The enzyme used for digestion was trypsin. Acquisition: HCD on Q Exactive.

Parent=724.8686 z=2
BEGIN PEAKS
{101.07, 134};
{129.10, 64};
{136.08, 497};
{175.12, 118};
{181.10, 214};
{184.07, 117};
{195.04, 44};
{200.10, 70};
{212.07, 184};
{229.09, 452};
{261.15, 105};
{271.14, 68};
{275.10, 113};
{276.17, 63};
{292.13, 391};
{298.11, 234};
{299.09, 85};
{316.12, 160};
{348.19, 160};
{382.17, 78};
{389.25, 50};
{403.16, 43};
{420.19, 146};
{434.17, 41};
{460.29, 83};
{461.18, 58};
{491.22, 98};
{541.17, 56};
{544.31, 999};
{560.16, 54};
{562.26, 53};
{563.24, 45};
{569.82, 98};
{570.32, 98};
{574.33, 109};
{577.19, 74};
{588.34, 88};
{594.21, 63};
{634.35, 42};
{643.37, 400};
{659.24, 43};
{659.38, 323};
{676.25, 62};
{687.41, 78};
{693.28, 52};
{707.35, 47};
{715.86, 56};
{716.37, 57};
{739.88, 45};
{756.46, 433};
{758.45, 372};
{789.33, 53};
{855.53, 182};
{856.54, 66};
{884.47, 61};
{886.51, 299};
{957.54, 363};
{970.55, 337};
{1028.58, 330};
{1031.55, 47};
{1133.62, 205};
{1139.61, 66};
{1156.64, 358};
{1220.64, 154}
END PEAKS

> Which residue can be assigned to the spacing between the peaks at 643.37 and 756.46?
The separation is 113.09, consistent with leucine or isoleucine (L/I) at residue mass 113.08.

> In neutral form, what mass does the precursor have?
The value is 1447.723 Da, the product of (m/z − 1.00728) and 2.

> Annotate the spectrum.
261.15,y(3) +GGK
348.19,y(4) +S
544.31,y(6) +PV
643.37,y(7) +V
756.46,y(8) +I
855.53,y(9) +V
970.55,y(10) +D
1133.62,y(11) +Y
1220.64,y(12) +S
229.09,b(2) +NN
316.12,b(3) +S
594.21,b(5) +YD
693.28,b(6) +V
129.10,y(1)-H2O
212.07,b(2)-NH3
298.11,b(3)-H2O
299.09,b(3)-NH3
461.18,b(4)-H2O
577.19,b(5)-NH3
676.25,b(6)-NH3
789.33,b(7)-NH3
715.86,p-H2O^2
136.08,imm(Y)
716.37,p-H2O^2 M+1

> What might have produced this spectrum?
NNSYDVIVPVSGGK
ID confidence: 99%
Probable second peptide in the scan: YQQAAQVAQALTR, 2+, precursor 724.39. Ions: y(1) 175.12, y(2) 276.17, b(2) 292.13, y(3) 389.25, b(3) 420.19, y(4) 460.29, b(4) 491.22, b(5) 562.26, y(5) 588.34, y(6) 659.38, y(7) 758.45, y(8) 886.51, y(9) 957.54, y(10) 1028.58, y(11) 1156.64